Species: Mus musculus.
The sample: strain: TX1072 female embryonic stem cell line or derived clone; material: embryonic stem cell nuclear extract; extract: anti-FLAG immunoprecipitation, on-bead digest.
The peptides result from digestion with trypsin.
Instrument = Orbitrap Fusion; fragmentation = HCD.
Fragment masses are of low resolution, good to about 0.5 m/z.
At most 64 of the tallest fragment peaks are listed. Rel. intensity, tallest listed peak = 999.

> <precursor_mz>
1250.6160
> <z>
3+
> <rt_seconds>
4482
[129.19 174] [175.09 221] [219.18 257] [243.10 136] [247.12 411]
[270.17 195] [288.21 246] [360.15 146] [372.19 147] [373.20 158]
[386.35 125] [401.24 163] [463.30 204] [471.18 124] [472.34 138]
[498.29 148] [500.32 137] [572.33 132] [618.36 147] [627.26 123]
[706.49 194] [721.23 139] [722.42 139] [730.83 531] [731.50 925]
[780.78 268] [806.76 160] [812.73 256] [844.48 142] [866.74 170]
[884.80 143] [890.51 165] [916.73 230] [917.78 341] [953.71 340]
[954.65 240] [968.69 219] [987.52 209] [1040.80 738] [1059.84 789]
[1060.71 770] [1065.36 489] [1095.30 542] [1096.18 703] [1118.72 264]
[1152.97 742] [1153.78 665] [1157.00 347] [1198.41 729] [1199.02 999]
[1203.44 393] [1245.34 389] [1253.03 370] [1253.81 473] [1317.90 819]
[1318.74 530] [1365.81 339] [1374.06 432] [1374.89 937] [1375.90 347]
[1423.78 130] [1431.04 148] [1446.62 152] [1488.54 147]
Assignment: unknown
Neutral mass: 3748.826 Da